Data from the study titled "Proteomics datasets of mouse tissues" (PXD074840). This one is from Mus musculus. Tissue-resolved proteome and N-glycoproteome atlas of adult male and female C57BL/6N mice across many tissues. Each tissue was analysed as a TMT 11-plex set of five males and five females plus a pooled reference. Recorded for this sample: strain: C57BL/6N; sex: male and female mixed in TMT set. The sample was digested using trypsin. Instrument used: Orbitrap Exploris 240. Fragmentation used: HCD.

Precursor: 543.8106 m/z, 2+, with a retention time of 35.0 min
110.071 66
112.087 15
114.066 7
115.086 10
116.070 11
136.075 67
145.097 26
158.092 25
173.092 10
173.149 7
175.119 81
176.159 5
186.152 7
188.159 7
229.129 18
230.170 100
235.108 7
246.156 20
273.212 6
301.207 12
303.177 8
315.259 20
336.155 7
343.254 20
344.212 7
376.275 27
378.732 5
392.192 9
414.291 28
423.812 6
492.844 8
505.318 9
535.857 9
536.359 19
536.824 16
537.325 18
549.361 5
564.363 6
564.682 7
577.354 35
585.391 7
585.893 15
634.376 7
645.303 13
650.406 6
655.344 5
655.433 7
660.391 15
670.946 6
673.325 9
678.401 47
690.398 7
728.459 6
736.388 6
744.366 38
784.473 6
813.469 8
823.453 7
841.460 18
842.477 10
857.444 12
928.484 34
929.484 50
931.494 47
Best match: (+229.16)-IAYTYAR - 0.99
Modified residues: a TMT 6/10/11-plex tag on the N-terminus; Calculated mass: 1085.6072 Da; Mass error: -0.5 ppm; Bond coverage: 6 of 6; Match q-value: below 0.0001; Precursor neutral mass: 1085.607 Da
Fragment matches: 112.087 imm(R-NH3); 136.075 imm(Y); 158.092 y1-NH3; 175.119 y1; 229.129 y2-NH3; 230.170 tag ion; 246.156 y2; 315.259 a1; 336.155 int(AYT); 343.254 b1; 392.192 y3-NH3; 414.291 b2; 549.361 a3; 577.354 b3; 650.406 a4; 660.391 b4-H2O; 673.325 y5; 678.401 b4; 744.366 y6; 813.469 a5; 823.453 b5-H2O; 841.460 b5